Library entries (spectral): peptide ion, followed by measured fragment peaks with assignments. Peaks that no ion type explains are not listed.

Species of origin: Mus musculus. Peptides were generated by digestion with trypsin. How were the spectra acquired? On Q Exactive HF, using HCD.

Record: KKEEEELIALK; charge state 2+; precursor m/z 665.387
101.108  7 a1 | 129.103  100 y1-H2O | 130.087  21 y1-NH3 | 147.113  42 y1 | 199.181  10 internal LI-CO | 227.176  5 internal LI | 240.171  8 b2-NH3 | 242.187  7 y2-H2O
257.198  16 b2 | 260.197  26 y2 | 331.234  29 y3 | 368.230  4 b3-H2O | 386.242  5 b3 | 443.736  6 b7^2+ | 444.321  8 y4 | 500.272  6 b8^2+
515.285  4 b4 | 535.791  8 b9^2+ | 557.403  6 y5 | 592.828  9 y10-NH3^2+ | 601.339  33 y10^2+ | 644.331  5 b5 | 656.382  7 parent-H2O^2+ | 656.876  19 parent-NH3^2+
686.449  6 y6 | 773.367  6 b6 | 815.499  10 y7 | 886.451  15 b7 | 944.536  18 y8 | 999.536  22 b8 | 1052.562  4 b9-H2O | 1053.556  5 b9-NH3
1055.562  11 y9-H2O | 1070.574  40 b9 | 1073.573  55 y9 | 1183.660  24 b10 | 1201.675  25 y10
Confidence: very strong

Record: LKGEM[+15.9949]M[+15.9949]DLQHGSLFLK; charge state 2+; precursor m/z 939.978
129.102  40 y1-H2O | 147.113  14 y1 | 242.186  13 b2 | 260.197  17 y2 | 407.267  21 y3 | 520.354  7 y4 | 607.380  7 y5 | 664.405  16 y6
787.395  13 y14-CH4SO^2+ | 801.461  21 y7 | 819.394  8 y14^2+ | 907.974  100 parent-CH4SO^2+ | 931.472  17 parent-NH3^2+ | 1042.618  14 y9 | 1157.639  7 y10
Confidence: very strong

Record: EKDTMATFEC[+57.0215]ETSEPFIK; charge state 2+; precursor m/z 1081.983
217.132  7 internal PF-CO | 240.134  25 b2-H2O | 245.128  21 internal PF | 258.143  7 b2 | 260.197  14 y2 | 355.162  11 b3-H2O | 358.213  7 internal PFI | 373.171  23 b3
456.209  16 b4-H2O | 504.316  100 y4 | 587.250  11 b5-H2O | 605.266  7 b5 | 676.299  8 b6 | 720.393  10 y6 | 777.343  7 b7 | 821.440  9 y7
950.487  10 y8 | 1017.452  11 y17^2+ | 1053.445  8 b9 | 1072.974  25 parent-H2O^2+ | 1110.510  30 y9 | 1221.552  11 y10-H2O | 1239.543  35 y10 | 1386.615  40 y11
1487.672  54 y12 | 1558.709  51 y13 | 1641.627  10 b14-H2O | 1642.651  10 b14-NH3 | 1659.635  10 b14 | 1689.740  20 y14 | 1790.813  11 y15 | 1905.803  16 y16
Confidence: very strong